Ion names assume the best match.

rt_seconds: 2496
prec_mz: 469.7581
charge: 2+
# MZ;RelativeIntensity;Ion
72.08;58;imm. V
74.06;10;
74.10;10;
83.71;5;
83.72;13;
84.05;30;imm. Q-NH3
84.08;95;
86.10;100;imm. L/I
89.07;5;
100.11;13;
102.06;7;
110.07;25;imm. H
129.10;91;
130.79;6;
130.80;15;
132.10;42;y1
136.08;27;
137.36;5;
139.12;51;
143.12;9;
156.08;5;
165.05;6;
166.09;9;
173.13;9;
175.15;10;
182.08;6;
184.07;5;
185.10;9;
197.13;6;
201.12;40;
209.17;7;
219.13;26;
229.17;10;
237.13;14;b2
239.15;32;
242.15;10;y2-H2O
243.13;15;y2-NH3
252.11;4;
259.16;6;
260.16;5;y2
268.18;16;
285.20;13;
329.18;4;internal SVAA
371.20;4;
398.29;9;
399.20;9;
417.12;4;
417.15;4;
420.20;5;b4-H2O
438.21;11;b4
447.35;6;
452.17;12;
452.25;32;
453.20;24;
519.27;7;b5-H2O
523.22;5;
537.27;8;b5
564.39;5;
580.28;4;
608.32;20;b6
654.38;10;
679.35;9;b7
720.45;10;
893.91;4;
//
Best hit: VHNSVAAQL, 0.99
Elemental formula: C40H67N13O13
Calculated monoisotopic mass: 937.4981 Da
Explained intensity: 33%
Neutral mass: 937.502 Da
Residues whose order the peaks leave open: V1-H2, N3-S4

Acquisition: Organism(s): Homo sapiens. Conditions of this sample: material: leukemic blasts; clinical group: acute myeloid leukemia; extract: MHC class I peptides. The peptides went into the measurement without being digested by a protease. What were the spectra measured on? Q Exactive HF.